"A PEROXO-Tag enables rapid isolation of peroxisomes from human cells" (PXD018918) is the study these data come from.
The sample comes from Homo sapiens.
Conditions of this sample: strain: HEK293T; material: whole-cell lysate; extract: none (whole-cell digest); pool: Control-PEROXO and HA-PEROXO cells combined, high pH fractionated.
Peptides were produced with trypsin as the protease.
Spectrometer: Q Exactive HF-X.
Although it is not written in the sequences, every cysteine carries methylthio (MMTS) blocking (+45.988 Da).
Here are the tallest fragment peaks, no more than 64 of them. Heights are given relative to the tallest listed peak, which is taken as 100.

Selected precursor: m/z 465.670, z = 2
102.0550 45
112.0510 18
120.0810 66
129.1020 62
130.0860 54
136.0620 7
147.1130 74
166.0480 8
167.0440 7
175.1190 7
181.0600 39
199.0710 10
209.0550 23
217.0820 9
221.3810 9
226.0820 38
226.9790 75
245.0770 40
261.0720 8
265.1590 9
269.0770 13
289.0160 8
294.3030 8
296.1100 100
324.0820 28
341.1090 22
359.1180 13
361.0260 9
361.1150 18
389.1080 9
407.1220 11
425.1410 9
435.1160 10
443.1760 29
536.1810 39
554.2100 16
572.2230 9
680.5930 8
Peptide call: ENDEFCK
Posterior probability: 95%
Modified residues: only the fixed ones
Calculated monoisotopic mass: 929.3259 Da
Intensity explained: 60%
Backbone bonds with an ion: 4 of 6
Protein's organism: Homo sapiens
Observed mass: 929.325 Da
Order taken from the database: E1-D3
Marked peaks: {"a1": 102.06, "F immonium": 120.08, "y1-H2O": 129.10, "y1-NH3": 130.09, "y1": 147.11, "int DE-CO": 217.08, "b2-H2O": 226.08, "int DE": 245.08, "y2": 296.11, "b3-H2O": 341.11, "b3": 359.12, "y3": 443.18, "y4-H2O": 554.21, "y4": 572.22}